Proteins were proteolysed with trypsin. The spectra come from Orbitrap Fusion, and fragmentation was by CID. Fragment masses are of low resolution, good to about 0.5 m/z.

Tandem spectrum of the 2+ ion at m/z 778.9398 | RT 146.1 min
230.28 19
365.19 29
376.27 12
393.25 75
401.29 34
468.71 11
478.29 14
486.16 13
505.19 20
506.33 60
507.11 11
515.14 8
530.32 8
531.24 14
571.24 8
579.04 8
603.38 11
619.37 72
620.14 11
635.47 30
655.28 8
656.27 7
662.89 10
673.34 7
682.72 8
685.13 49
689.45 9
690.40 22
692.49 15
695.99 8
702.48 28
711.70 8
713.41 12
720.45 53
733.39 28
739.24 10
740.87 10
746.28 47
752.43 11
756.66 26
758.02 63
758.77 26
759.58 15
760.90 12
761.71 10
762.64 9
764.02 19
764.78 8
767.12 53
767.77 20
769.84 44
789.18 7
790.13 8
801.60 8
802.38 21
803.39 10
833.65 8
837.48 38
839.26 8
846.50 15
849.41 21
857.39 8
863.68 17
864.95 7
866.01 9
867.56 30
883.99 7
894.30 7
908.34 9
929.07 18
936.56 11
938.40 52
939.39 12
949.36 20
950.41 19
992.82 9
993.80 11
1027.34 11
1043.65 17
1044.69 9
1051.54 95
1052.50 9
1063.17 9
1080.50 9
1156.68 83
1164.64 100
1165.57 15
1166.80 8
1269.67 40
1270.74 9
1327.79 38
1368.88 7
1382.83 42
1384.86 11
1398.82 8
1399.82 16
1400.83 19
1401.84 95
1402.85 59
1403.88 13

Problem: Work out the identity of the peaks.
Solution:
a1 365.19
b1 393.25
y3 401.29
a2 478.29
b2 506.33
y4 530.32
b3 619.37
y5-NH3 673.34
y5 690.40
a4 692.49
b4-H2O 702.48
b4 720.45
p-H2O++ 769.84
y6 837.48
b5 867.56
y7 938.40
y7 isotope 939.39
y8 1051.54
y8 isotope 1052.50
b7 1156.68
y9 1164.64
y9 isotope 1165.57
b8 1269.67
b8 isotope 1270.74
b9 1382.83

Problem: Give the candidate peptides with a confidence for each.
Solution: (+229.16)-YLLTFC(+57.02)EILR [confident]

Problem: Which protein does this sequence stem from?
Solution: Eukaryotic translation initiation factor 3 subunit B (PAPYR_5684, A0ABQ8UJ95), residues 236 to 245.

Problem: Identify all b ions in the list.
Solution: b1, b2, b3, b4, b5, b7, b8 and b9.